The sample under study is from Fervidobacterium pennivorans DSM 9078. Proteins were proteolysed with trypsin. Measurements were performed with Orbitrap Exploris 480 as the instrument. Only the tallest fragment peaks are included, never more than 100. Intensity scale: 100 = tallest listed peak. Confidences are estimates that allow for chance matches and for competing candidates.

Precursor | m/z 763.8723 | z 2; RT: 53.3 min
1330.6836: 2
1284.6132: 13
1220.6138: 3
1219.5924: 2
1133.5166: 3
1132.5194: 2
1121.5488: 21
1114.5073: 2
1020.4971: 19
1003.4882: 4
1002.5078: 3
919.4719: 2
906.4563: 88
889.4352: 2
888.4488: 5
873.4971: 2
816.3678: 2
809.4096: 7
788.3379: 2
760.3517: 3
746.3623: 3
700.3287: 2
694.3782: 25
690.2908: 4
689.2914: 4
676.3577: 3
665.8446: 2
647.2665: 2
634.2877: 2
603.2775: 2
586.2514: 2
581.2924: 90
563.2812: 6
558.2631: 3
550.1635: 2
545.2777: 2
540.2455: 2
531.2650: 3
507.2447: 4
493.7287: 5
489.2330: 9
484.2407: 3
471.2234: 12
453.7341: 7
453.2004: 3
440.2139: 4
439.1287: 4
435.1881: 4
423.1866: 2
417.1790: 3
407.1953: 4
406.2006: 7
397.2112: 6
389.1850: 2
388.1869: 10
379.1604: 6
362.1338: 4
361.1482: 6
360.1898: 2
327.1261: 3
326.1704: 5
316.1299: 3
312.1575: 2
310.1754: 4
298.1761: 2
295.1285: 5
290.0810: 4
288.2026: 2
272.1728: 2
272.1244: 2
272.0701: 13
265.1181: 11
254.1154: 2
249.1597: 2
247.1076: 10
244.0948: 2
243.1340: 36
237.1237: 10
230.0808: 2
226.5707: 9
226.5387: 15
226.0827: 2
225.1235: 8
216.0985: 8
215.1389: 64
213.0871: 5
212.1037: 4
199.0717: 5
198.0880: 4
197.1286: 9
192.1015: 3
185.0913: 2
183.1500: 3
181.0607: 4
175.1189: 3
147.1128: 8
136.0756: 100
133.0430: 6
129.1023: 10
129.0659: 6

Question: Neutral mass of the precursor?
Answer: Evaluating 2 × (m/z − 1.00728) gives 1525.730 Da.

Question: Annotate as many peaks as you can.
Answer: 147.1128 (y1), 310.1754 (y2), 397.2112 (y3), 484.2407 (y4), 581.2924 (y5), 694.3782 (y6), 809.4096 (y7), 906.4563 (y8), 453.7341 (y8++), 1020.4971 (y9), 1121.5488 (y10), 1284.6132 (y11), 243.1340 (b2), 406.2006 (b3), 507.2447 (b4), 129.1023 (y1-H2O), 563.2812 (y5-H2O), 888.4488 (y8-H2O), 889.4352 (y8-NH3), 225.1235 (b2-H2O), 388.1869 (b3-H2O), 489.2330 (b4-H2O), 603.2775 (b5-H2O), 700.3287 (b6-H2O), 215.1389 (a2), 185.0913 (int PS), 198.0880 (int TN-H2O), 212.1037 (int NP), 213.0871 (int PD), 216.0985 (int TN), 237.1237 (int YT-CO), 247.1076 (int YT-H2O), 254.1154 (int PSS-H2O), 265.1181 (int YT), 272.1244 (int PSS), 298.1761 (int IPS), 326.1704 (int PDI), 361.1482 (int YTN-H2O), 379.1604 (int YTN), 435.1881 (int PSSY), 440.2139 (int NPDI), 136.0756 (imm(Y))

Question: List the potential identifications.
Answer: EIYTNPDIPSSYK
Reliability: secure, 99%

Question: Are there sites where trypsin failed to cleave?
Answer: The peptide contains none.

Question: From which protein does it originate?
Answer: ABC-type dipeptide transport system, periplasmic component (Ferpe_1837, H9UEE5), residues 127 to 139.

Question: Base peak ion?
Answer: Peak m/z 136.0756 -> imm(Y): the immonium ion of tyrosine.

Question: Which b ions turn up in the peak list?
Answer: b2, b3 and b4.